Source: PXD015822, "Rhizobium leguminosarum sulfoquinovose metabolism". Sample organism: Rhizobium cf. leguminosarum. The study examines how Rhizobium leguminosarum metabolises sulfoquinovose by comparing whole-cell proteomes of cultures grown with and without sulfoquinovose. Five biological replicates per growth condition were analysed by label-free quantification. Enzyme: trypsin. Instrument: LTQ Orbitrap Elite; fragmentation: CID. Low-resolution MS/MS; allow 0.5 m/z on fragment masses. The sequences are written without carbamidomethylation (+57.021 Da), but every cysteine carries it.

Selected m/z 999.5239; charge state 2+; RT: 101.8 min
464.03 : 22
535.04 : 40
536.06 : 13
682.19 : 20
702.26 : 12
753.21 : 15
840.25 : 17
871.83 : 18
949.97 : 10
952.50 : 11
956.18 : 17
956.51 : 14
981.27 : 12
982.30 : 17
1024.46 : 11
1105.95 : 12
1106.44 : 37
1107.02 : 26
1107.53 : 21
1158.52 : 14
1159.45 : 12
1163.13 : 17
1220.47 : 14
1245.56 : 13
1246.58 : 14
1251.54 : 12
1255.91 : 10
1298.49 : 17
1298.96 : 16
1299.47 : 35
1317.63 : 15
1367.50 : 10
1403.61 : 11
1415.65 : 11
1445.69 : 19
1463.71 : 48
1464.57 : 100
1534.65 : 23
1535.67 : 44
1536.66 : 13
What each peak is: y4 at 464.03; y5 +A at 535.04; y6 +F at 682.19; y7 +A at 753.21; y8 +S at 840.25; y10 +AI at 1024.46; y12 +VQ at 1251.54; b12 at 1158.52; b13 +S at 1245.56; b15 +AF at 1463.71; b16 +A at 1534.65; b14-H2O at 1298.49; b14-NH3 at 1299.47; b15-H2O at 1445.69; y5 iso1 at 536.06; b12 iso1 at 1159.45
Interpretation: TGVVAGVYVQAISAFAPHPN [90%]
Mods: none
Elemental formula: C92H140N24O26
Theoretical neutral mass: 1997.0371 Da
Intensity explained: 41%
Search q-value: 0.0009
Measured neutral mass: 1997.033 Da
Peptide ends: one end was not made by the enzyme
Stretches of unproven order: T1-Y8, V9-Q10, A11-I12, P17-N20